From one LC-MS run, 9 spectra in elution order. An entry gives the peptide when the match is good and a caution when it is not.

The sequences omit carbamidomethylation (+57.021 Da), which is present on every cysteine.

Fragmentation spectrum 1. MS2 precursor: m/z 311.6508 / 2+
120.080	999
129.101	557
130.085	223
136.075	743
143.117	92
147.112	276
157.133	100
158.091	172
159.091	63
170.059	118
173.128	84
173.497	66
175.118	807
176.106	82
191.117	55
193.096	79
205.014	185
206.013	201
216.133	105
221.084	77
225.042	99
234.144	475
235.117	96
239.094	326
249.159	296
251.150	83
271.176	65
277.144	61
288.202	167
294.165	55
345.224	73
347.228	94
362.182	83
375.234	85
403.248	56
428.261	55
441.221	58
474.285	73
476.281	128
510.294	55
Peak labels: none made
Peptide call: no confident match

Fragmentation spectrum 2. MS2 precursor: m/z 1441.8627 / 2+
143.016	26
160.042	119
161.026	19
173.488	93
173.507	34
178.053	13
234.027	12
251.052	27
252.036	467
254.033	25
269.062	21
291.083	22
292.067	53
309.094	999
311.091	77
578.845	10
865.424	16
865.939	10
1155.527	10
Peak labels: none made
Peptide call: unassigned

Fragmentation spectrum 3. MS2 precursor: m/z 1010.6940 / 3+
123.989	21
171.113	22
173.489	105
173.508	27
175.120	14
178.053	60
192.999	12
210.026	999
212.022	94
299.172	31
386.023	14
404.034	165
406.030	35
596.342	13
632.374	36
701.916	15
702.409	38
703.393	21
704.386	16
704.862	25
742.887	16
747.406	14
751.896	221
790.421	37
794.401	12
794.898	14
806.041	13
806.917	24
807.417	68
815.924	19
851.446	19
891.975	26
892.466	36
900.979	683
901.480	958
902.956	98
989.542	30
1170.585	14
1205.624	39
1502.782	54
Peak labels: none made
Peptide call: unknown

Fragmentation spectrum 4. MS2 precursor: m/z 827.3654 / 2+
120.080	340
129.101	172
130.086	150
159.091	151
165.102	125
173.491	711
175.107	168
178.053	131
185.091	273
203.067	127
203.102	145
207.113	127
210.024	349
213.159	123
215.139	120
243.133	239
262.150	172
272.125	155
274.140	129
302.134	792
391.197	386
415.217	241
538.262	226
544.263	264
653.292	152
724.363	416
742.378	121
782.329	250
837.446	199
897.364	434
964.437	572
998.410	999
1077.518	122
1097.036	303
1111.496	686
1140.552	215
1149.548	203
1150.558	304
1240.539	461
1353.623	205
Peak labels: none made
Peptide call: no confident match

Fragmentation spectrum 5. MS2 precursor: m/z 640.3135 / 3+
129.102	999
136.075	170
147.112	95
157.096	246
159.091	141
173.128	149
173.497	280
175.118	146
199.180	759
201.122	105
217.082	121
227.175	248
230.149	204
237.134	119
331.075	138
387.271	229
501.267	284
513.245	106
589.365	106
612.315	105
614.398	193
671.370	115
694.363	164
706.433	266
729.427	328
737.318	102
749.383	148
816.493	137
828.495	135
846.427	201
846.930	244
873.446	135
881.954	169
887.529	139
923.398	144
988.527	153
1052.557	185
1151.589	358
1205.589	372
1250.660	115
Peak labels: 147.112 = y1 +K; 501.267 = y5; 671.370 = y7 +GI; 737.318 = b6; 923.398 = b7 +W; 129.102 = y1-H2O; 159.091 = imm W
Peptide call: (-17.03)-QFHFHGWPEVGIPAEGK 90%
Protein match: Receptor-type tyrosine-protein phosphatase epsilon (Ptpre, P49446)
Position in protein: 588-604
Order not fixed by the main ion series: Q1-G6, P8-V10, G11-I12, P13-G16

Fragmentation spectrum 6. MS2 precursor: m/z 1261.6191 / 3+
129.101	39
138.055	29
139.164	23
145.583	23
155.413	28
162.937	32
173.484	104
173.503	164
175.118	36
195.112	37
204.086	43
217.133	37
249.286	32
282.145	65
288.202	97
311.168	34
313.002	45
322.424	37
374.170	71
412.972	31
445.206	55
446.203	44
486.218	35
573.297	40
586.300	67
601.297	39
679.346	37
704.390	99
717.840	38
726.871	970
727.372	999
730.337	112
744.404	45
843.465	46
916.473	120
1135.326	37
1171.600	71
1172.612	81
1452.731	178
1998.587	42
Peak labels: 175.118 = y1 +R; 288.202 = y2 +L; 704.390 = y6; 916.473 = y8 +PD; 1171.600 = y11 +PAS; 586.300 = y11^2+; 1452.731 = y14 +PPS; 726.871 = y14^2+; 744.404 = b7; 843.465 = b8 +V; 311.168 = b3-NH3; 727.372 = b7-NH3; 195.112 = PP internal; 282.145 = PPS internal; 374.170 = PFE internal; 445.206 = PFEA internal; 446.203 = QVMS internal; 601.297 = PFEAGV internal; 1172.612 = y11 13C
Peptide call: AKQVMSVVQDEESGLPFEAGVEPPSPASPDSVTELR 60%

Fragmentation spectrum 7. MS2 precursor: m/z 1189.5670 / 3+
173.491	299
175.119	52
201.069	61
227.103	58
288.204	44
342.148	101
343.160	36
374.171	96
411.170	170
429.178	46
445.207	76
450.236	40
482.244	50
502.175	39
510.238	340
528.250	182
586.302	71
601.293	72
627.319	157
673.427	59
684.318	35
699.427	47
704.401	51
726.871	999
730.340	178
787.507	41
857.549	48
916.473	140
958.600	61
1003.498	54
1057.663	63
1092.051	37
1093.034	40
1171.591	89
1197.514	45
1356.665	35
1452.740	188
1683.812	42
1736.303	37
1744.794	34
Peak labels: 175.119 = y1 +R; 288.204 = y2 +L; 704.401 = y6; 916.473 = y8 +PD; 1003.498 = y9 +S; 1171.591 = y11 +PA; 586.302 = y11^2+; 1452.740 = y14 +PPS; 726.871 = y14^2+; 342.148 = b3 +(-17.03)-QVM; 429.178 = b4 +S; 528.250 = b5 +V; 627.319 = b6 +V; 411.170 = b4-H2O; 510.238 = b5-H2O; 1197.514 = b11-H2O; 227.103 = EP internal; 343.160 = VQD internal; 374.171 = PFE internal; 445.207 = PFEA internal; 450.236 = PPSPA internal; 502.175 = QDEE internal
Peptide call: (-17.03)-QVMSVVQDEESGLPFEAGVEPPSPASPDSVTELR 90%
Protein match: Protein Niban 2 (Niban2, Q8R1F1)
Position in protein: 625-658
Order not fixed by the main ion series: Q1-M3, Q7-E20, P21-S23, P24-A25, P27-D28, S29-E32

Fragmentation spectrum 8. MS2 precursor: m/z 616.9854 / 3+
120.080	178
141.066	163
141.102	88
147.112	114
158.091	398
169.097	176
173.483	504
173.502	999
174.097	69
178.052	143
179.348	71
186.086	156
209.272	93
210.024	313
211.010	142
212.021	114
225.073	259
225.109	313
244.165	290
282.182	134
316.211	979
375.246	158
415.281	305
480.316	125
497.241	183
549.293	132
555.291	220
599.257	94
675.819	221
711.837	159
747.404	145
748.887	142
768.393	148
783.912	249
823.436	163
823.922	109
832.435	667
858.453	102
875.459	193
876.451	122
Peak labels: none made
Peptide call: no confident match

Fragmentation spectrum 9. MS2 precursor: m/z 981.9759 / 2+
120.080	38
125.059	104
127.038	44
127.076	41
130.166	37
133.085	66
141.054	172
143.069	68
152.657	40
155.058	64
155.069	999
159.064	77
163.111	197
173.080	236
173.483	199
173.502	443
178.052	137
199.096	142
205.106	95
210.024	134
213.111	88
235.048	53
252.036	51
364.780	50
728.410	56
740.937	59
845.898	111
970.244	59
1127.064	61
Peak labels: none made
Peptide call: no confident match

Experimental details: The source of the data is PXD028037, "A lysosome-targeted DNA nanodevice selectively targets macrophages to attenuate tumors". The sample originates from Mus musculus. Proteolytic enzyme: trypsin. Acquisition: HCD on Orbitrap Fusion Lumos.